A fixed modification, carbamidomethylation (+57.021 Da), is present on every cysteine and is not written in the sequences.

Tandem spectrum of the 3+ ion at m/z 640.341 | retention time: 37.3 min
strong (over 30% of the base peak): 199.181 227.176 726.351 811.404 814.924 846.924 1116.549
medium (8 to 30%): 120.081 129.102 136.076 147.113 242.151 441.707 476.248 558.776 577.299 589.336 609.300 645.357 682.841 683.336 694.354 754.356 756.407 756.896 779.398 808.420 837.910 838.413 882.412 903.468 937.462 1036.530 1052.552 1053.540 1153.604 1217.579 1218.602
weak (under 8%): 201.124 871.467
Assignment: ILAGLSFTPEM[Oxidation]QNRPTK (near certain)
Modifications: oxidation on M11
Elemental formula: C84H139N23O26S
Monoisotopic mass: 1917.9982 Da
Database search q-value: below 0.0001
Precursor neutral mass: 1918.001 Da
Order not shown by the fragments: G4-L5, P9-T16
Marked peaks:
mz,ion
199.18,a2
846.92,y15²⁺
1116.55,y9
227.18,b2
726.35,y12²⁺
811.40,y14²⁺
814.92,y15-CH4SO²⁺
558.78,y9²⁺
1052.55,y9-CH4SO
609.30,y10²⁺
903.47,y16²⁺
120.08,imm. F
694.35,y12-CH4SO²⁺
779.40,b14-NH3²⁺
577.30,y10-CH4SO²⁺
838.41,y15-NH3²⁺
682.84,y11²⁺
242.15,int LAG
147.11,y1
129.10,y1-H2O
837.91,y15-H2O²⁺
1153.60,y10-CH4SO
871.47,y16-CH4SO²⁺
201.12,int LS

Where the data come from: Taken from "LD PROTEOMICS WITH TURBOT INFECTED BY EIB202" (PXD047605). Sample organism: Scophthalmus maximus. The sample: material: liver lipid droplets; time: 48 hours post-injection; treatment: PBS injection (control). The digesting enzyme was trypsin. Instrument used: Q Exactive HF. Fragmentation used: HCD.